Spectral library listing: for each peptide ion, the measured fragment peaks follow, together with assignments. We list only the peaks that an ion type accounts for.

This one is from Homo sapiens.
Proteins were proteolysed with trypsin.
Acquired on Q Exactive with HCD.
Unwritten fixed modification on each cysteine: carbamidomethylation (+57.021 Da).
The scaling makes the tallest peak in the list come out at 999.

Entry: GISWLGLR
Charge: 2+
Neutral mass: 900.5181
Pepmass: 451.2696
1. 246.124|126 [int. SW-CO]
2. 258.144|36 [b3]
3. 271.176|19 [y2-NH3]
4. 274.118|178 [int. SW]
5. 288.203|20 [y2]
6. 314.183|36 [y5-NH3^2+]
7. 322.700|17 [y5^2+]
8. 328.198|57 [y3-NH3]
9. 345.225|299 [y3]
10. 426.212|37 [b4-H2O]
11. 441.281|60 [y4-NH3]
12. 458.307|597 [y4]
13. 627.355|20 [y5-NH3]
14. 644.386|244 [y5]
15. 713.403|36 [y6-H2O]
16. 731.419|999 [y6]
Estimated confidence: very strong

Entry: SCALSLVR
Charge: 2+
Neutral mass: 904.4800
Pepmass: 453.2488
1. 201.123|99 [int. LS]
2. 220.075|74 [a2]
3. 248.070|241 [b2]
4. 257.160|88 [y2-NH3]
5. 274.187|74 [y2]
6. 319.107|170 [b3]
7. 345.159|58 [int. CAL]
8. 387.273|99 [y3]
9. 444.242|44 [precursor-H2O^2+]
10. 474.304|464 [y4]
11. 587.388|503 [y5]
12. 658.424|999 [y6]
13. 818.448|40 [y7]
Estimated confidence: very strong

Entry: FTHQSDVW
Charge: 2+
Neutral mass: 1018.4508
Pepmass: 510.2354
1. 205.097|999 [y1]
2. 216.098|37 [int. QS]
3. 239.114|103 [int. TH]
4. 266.125|382 [int. HQ]
5. 304.165|77 [y2]
6. 331.125|76 [int. QSD]
7. 349.648|56 [b6-H2O^2+]
8. 358.655|79 [b6^2+]
9. 367.173|107 [int. THQ]
10. 368.169|184 [b3-H2O]
11. 386.181|381 [b3]
12. 468.185|573 [int. HQSD]
13. 514.240|321 [b4]
14. 583.258|73 [b5-H2O]
15. 601.274|87 [b5]
16. 698.287|145 [b6-H2O]
17. 699.275|113 [b6-NH3]
18. 716.298|929 [b6]
19. 797.351|134 [b7-H2O]
20. 815.366|237 [b7]
Estimated confidence: strong

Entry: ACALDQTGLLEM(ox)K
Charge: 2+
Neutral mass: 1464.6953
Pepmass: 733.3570
1. 204.080|285 [a2]
2. 232.075|721 [b2]
3. 294.148|275 [y2]
4. 303.112|999 [b3]
5. 345.159|140 [int. CAL]
6. 405.180|233 [y3-H2O]
7. 423.191|198 [y3]
8. 536.275|234 [y4]
9. 706.373|262 [y6]
10. 807.421|322 [y7]
11. 918.449|209 [y8-NH3]
12. 986.512|452 [y9-CH4SO]
13. 1050.508|497 [y9]
14. 1163.588|266 [y10]
15. 1170.632|288 [y11-CH4SO]
16. 1234.630|300 [y11]
Estimated confidence: very strong